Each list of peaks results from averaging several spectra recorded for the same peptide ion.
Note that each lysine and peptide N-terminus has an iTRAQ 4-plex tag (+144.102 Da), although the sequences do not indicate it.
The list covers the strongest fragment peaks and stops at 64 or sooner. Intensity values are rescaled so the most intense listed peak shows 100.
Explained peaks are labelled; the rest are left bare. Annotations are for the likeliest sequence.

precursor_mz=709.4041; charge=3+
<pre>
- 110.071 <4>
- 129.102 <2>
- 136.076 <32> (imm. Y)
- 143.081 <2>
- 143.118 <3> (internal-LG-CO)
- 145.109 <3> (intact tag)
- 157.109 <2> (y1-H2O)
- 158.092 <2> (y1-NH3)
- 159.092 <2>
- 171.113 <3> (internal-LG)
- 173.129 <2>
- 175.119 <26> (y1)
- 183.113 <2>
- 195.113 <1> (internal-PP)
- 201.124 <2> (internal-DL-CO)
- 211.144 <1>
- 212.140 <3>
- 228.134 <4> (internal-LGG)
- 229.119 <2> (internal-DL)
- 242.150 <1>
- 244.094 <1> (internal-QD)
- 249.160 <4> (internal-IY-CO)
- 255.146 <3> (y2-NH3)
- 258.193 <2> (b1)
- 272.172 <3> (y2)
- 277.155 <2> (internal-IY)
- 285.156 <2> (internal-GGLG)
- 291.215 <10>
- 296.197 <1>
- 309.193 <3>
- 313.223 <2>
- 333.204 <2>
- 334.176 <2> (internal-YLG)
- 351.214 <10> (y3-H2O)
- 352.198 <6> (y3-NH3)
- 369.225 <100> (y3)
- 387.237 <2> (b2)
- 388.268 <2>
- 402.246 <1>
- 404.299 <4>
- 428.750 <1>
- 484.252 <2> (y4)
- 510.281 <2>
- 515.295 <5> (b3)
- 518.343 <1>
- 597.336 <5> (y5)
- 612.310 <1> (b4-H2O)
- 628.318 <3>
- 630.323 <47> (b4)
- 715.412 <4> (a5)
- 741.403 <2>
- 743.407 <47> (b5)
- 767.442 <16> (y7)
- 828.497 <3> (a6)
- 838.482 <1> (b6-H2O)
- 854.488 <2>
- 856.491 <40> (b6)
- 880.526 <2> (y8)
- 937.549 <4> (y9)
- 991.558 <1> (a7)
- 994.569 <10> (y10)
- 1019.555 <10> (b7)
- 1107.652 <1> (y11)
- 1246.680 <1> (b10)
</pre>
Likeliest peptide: LEQDLIYLGGLGIIDPPR, probability 99%
Monoisotopic mass: 2125.1905 Da
Bonds covered: 16 of 17
Order taken from the database: G12-I13

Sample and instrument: The sample is from Plasmodium falciparum. Ions fragmented via HCD.